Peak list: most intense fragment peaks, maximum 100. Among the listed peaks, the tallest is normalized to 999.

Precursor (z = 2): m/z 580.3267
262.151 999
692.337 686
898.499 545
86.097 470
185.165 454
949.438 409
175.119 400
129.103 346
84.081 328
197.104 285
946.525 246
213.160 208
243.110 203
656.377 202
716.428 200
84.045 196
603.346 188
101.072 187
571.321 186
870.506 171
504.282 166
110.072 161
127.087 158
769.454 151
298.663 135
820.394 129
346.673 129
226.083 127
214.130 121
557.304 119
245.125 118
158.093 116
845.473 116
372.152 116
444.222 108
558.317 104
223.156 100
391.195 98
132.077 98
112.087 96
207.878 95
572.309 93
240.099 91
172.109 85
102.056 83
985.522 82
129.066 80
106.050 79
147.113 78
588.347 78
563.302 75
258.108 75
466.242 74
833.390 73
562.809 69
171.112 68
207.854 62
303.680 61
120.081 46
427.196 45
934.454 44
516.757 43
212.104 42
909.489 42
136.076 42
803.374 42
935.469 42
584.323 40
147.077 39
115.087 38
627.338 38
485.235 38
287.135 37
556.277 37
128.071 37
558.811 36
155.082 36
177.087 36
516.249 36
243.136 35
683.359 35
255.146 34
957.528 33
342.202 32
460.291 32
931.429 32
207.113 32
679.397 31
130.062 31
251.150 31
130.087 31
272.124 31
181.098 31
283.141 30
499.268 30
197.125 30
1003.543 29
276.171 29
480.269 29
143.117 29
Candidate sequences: unidentified
Observed mass: 1158.639 Da

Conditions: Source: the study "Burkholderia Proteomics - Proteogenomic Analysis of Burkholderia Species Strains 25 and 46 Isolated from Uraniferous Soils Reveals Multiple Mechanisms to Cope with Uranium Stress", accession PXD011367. This one is from Burkholderia sp. H5.7(2011). Conditions of this sample: strain: SRS-46; genome: SAMN08567954; material: cells; treatment: uranyl nitrate; dose: 1000 µM uranium; time: 1 day; medium: 4 M medium with 0.04% yeast extract. The peptides result from digestion with trypsin. Mass spectrometer used: Q Exactive.